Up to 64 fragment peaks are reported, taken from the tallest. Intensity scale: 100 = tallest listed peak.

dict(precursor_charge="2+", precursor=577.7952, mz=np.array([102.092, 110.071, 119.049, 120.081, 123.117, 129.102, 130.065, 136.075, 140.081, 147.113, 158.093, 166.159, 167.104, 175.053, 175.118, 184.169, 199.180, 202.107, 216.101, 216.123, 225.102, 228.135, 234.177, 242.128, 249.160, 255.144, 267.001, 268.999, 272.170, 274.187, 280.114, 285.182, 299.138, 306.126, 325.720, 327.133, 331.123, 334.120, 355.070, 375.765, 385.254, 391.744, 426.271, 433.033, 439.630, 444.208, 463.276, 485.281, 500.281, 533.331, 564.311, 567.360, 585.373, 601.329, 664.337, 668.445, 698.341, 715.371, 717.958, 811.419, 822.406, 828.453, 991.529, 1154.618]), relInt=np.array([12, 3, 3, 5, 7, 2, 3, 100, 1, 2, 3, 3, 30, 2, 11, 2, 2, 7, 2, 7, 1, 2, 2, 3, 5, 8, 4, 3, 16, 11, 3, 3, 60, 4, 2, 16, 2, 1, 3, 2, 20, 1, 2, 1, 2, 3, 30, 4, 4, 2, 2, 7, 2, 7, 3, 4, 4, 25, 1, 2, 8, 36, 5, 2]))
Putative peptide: YYLNTDIPR [confident, 99%]
Calculated mass: 1153.5768 Da
Backbone bonds with an ion: 7 of 8
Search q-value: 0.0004
Protein match: Phosphatidylinositol-specific phospholipase C X domain-containing protein (DASC09_014650, A0AAV5QI24)
Order not fixed by the main ion series: none
Peak identities:
* 175.118 = y1
* 272.170 = y2
* 385.254 = y3
* 500.281 = y4
* 601.329 = y5
* 715.371 = y6
* 828.453 = y7
* 327.133 = b2
* 158.093 = y1-NH3
* 255.144 = y2-NH3
* 242.128 = y4-NH3 2+
* 698.341 = y6-NH3
* 299.138 = a2
* 228.135 = int(LN)
* 331.123 = int(NTD)
* 444.208 = int(LNTD)
* 136.075 = imm(Y)

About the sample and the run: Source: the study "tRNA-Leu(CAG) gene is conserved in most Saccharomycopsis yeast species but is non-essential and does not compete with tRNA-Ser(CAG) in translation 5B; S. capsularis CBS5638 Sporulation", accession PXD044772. Taxon: Saccharomycopsis capsularis. Recorded for this sample: strain: CBS5638; material: cells; treatment: sporulation; time: 24 days; medium: YM agar. Digestion protease: trypsin. Instrument for these spectra: Q Exactive. The software merged each recognised isotope cluster into one peak at charge 1.